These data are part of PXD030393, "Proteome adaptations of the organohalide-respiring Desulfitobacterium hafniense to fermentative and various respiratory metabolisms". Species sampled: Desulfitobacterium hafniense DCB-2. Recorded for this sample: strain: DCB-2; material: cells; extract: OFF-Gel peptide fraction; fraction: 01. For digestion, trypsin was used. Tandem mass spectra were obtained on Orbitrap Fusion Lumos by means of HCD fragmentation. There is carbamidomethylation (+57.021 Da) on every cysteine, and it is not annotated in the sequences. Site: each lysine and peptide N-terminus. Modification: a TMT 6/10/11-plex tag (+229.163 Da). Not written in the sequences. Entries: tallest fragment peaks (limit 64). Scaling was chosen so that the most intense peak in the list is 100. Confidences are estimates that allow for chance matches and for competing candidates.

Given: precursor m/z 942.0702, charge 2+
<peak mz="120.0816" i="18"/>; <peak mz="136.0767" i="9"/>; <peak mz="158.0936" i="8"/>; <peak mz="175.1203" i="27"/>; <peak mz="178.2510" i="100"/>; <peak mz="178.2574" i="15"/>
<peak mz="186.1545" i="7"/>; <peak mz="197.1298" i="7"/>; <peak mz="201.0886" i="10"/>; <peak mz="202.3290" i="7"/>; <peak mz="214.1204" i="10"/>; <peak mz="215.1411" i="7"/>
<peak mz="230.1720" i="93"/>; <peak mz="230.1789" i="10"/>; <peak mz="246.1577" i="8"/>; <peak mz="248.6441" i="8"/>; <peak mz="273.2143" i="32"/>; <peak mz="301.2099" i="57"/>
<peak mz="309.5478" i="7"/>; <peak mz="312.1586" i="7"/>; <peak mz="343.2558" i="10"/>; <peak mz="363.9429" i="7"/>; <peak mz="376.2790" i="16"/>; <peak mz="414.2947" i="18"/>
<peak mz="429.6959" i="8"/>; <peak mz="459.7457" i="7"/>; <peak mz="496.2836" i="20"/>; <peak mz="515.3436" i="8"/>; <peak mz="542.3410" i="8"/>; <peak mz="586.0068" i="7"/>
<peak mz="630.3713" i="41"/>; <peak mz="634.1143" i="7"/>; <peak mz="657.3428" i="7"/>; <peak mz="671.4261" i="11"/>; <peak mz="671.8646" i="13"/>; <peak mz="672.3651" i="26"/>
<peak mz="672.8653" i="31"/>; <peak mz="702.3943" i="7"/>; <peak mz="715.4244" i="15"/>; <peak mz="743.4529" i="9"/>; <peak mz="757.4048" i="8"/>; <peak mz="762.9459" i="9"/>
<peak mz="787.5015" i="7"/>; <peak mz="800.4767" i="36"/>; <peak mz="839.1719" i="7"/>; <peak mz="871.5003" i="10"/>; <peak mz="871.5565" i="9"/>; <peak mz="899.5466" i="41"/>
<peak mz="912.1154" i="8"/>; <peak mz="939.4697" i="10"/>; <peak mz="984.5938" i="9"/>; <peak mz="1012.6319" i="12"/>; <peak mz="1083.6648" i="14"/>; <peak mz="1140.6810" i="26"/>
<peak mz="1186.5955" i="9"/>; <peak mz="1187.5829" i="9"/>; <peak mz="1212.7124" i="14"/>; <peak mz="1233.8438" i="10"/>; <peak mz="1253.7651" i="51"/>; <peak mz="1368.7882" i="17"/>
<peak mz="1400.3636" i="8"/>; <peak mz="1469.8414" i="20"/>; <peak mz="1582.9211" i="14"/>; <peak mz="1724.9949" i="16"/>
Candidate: ALTDLGVLAEVNVIAR
Conf.: 99%
Not ruled out: -
Formula: C81[13C]4H148N21[15N]O25
Mass error: +8.9 ppm
Matched intensity: 56%
Bond coverage: 12 of 15
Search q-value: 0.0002
Neutral mass: 1882.126 Da
Residues whose order the peaks leave open: V11-I14
Marked peaks: 158.0936 -> y1-17, 175.1203 -> y1, 197.1298 -> int(LT-18), 201.0886 -> int(AE), 214.1204 -> int(VN), 215.1411 -> int(LT), 230.1720 -> tag ion, 246.1577 -> y2, 273.2143 -> a1, 301.2099 -> b1, 414.2947 -> b2, 515.3436 -> b3, 630.3713 -> b4, 671.4261 -> y6, 743.4529 -> b5, 800.4767 -> b6, 871.5003 -> y8, 871.5565 -> a7, 899.5466 -> b7, 984.5938 -> y9, 1012.6319 -> b8, 1083.6648 -> b9, 1140.6810 -> y11, 1212.7124 -> b10, 1253.7651 -> y12, 1368.7882 -> y13, 1469.8414 -> y14, 1582.9211 -> y15